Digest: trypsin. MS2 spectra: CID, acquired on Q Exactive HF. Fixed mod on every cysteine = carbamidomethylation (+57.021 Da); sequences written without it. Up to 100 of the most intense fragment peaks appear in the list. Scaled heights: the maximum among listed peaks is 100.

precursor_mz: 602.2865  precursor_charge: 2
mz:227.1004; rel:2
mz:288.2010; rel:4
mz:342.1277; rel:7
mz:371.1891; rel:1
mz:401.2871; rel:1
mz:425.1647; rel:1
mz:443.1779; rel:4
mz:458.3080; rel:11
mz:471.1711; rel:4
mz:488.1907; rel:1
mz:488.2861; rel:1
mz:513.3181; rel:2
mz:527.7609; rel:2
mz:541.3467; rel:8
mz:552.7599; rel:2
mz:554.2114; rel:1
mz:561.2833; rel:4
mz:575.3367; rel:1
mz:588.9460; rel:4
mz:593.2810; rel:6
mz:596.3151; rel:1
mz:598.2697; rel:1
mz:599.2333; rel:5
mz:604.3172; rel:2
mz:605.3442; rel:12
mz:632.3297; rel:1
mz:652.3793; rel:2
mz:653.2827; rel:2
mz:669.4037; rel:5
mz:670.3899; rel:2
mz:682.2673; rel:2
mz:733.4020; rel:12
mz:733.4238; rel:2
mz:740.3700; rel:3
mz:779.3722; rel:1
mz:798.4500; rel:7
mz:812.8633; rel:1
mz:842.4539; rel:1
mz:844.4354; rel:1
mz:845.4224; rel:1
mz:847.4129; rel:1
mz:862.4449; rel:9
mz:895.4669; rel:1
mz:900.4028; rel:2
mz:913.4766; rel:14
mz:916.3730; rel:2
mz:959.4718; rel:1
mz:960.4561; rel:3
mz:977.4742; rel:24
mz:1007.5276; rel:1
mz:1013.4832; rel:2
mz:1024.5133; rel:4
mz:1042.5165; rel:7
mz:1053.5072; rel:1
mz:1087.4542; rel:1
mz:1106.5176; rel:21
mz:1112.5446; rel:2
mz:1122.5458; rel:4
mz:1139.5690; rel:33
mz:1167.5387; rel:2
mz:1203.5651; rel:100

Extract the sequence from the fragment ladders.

The neutral mass is 1202.558 Da for the 2+ precursor at m/z 602.2865.

y ladder, starting at 19.018 for water plus a proton, read from the C-terminus:
y2 288.2010: +269.1832 = a gap consistent with L/I + R
y3 401.2871: +113.0861 = L/I
y4 458.3080: +57.0209 = G
y5 605.3442: +147.0362 = M(+15.99)
y6 733.4020: +128.0578 = Q
y7 862.4449: +129.0429 = E
y8 977.4742: +115.0293 = D
y9 1106.5176: +129.0434 = E
The whole peptide (MH+) lies 97.05 above the last y ion, matching P

Stepping through the b ions from the N-terminus, beginning from a proton (1.007):
b2 227.1004: +226.0931 = a gap consistent with E + P
b3 342.1277: +115.0273 = D
b4 471.1711: +129.0434 = E
b5 599.2333: +128.0622 = Q
b(n) 916.3730: +317.1397 = a gap consistent with M + W
From the end of the b ladder to the whole peptide (MH+, less water): 269.18 = a gap consistent with L/I + R

Partial sequence: PEDEQM[Oxidation]GL[gap 269.1832]. Any L could be I.

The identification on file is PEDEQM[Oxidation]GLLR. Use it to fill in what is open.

LR accounts for the 269.1832 gap (calc. 269.185).
Total: 1202.560 Da calculated, 1202.558 Da from the precursor.

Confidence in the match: secure, 99%
Fragment ions:
288.2010 → y2
401.2871 → y3
458.3080 → y4
605.3442 → y5
733.4020 → y6
862.4449 → y7
977.4742 → y8
1106.5176 → y9
227.1004 → b2
342.1277 → b3
471.1711 → b4
599.2333 → b5
916.3730 → b8
541.3467 → y5-64
669.4037 → y6-64
798.4500 → y7-64
844.4354 → y7-18
845.4224 → y7-17
913.4766 → y8-64
959.4718 → y8-18
960.4561 → y8-17
1042.5165 → y9-64
682.2673 → b6-64
443.1779 → a4
593.2810 → precursor-18^2+
1203.5651 → precursor